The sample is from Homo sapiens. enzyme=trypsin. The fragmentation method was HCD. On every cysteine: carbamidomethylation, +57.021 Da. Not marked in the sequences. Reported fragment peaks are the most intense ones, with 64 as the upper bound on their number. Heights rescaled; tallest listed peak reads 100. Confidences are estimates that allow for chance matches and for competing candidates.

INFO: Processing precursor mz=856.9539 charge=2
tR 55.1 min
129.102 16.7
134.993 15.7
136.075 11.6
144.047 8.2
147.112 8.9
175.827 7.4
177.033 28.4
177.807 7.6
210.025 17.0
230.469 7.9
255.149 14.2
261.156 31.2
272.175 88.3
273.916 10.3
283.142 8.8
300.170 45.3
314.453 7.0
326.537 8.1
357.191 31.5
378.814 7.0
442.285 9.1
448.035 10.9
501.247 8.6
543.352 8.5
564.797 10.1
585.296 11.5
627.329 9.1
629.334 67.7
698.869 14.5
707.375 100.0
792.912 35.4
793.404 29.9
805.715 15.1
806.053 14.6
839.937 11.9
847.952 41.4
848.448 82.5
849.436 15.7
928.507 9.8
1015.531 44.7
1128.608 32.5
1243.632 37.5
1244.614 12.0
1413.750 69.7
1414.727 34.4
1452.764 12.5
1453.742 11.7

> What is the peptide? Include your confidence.
WIGLDLSNGKPRDNK, probability 99%

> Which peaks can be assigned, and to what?
129.102 y1-H2O; 147.112 y1; 261.156 y2; 272.175 a2; 300.170 b2; 357.191 b3; 585.296 b5; 629.334 y5; 698.869 y13-NH3(2+); 707.375 y13(2+); 847.952 prec-H2O(2+); 848.448 prec-NH3(2+); 928.507 y8; 1015.531 y9; 1128.608 y10; 1243.632 y11; 1413.750 y13; 1452.764 b13

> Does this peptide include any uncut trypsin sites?
1 altogether: after R12.